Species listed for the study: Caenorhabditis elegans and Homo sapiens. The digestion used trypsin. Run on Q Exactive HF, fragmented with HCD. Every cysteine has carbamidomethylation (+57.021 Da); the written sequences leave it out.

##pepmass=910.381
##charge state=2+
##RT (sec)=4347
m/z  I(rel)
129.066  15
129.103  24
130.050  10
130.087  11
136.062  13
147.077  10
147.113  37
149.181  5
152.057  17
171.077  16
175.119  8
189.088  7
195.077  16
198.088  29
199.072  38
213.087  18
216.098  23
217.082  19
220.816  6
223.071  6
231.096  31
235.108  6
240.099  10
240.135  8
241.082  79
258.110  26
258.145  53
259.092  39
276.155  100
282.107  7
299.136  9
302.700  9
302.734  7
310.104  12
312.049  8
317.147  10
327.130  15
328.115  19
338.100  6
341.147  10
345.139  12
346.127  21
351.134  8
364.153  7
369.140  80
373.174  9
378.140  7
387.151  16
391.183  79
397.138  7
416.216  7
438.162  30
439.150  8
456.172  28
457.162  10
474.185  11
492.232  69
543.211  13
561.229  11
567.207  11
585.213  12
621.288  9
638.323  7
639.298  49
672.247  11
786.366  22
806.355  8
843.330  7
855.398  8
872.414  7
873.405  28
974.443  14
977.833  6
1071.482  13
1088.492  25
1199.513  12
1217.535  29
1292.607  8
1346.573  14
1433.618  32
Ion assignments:
  147.113 y1+
  276.155 y2+
  391.183 y3+
  492.232 y4+
  639.298 y5+
  786.366 y6+
  873.405 y7+
  974.443 y8+
  1088.492 y9+
  1217.535 y10+
  1346.573 y11+
  1433.618 y12+
  259.092 b2+
  387.151 b3+
  474.185 b4+
  129.103 y1-H2O+
  130.087 y1-NH3+
  258.145 y2-H2O+
  373.174 y3-H2O+
  621.288 y5-H2O+
  855.398 y7-H2O+
  1199.513 y10-H2O+
  241.082 b2-H2O+
  369.140 b3-H2O+
  456.172 b4-H2O+
  457.162 b4-NH3+
  585.213 b5-H2O+
  231.096 a2+
  171.077 internal TS-H2O
  189.088 internal TS
  198.088 internal QS-H2O
  199.072 internal SE-H2O
  216.098 internal QS
  217.082 internal SE
  235.108 internal SF
  240.099 internal EQ-H2O
  258.110 internal EQ
  327.130 internal EQS-H2O
  328.115 internal SEE-H2O
  345.139 internal EQS
  346.127 internal SEE
  364.153 internal FTN(deam)
Peptide: EEQSEENTSFFTN(deam)EK (high, 99%)
Modified residues: deamidation on N13
Formula: C76H110N18O34
Calculated mass: 1818.7432 Da
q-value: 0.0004